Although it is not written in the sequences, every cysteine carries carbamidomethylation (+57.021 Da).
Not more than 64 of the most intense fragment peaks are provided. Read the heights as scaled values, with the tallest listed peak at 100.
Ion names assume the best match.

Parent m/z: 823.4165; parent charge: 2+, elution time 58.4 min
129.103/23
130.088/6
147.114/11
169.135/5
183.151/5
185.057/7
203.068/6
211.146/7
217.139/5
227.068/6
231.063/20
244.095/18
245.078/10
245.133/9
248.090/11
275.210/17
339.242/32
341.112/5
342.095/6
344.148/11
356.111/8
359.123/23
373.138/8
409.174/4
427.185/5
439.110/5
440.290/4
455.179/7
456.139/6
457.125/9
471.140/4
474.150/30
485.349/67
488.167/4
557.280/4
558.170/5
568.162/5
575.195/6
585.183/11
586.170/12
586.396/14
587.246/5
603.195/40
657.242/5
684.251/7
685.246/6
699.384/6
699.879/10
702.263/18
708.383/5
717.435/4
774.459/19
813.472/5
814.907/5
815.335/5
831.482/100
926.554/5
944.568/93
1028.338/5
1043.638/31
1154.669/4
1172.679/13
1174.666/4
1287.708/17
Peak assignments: 147.114 y1, 275.210 y2, 485.349 y4, 586.396 y5, 717.435 y6, 774.459 y7, 831.482 y8, 944.568 y9, 1043.638 y10, 1172.679 y11, 1287.708 y12, 708.383 y13^2, 231.063 b2, 359.123 b3, 474.150 b4, 603.195 b5, 702.263 b6, 129.103 y1-H2O, 130.088 y1-NH3, 813.472 y8-H2O, 926.554 y9-H2O, 1154.669 y11-H2O, 699.384 y13-H2O^2, 699.879 y13-NH3^2, 341.112 b3-H2O, 342.095 b3-NH3, 456.139 b4-H2O, 457.125 b4-NH3, 585.183 b5-H2O, 586.170 b5-NH3, 684.251 b6-H2O, 203.068 a2, 575.195 a5, 814.907 prec-NH3^2, 183.151 PL-CO internal, 211.146 PL internal, 227.068 DE-H2O internal, 244.095 DQ internal, 245.078 DE internal, 339.242 PLK internal, 344.148 DEV internal, 373.138 QDE internal, 440.290 TPLK internal, 488.167 DQDE internal
Putative IDs:
1) DDQDEVLGGMTPLKK	0.99
Mods: none | Intensity explained: 87% | Source protein: N-acetylglucosamine-6-sulfatase (GNS, P15586) | Protein's organism: Homo sapiens | Stretches of unproven order: P12-L13

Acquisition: Taxonomy: Homo sapiens. Fragmentation type: HCD.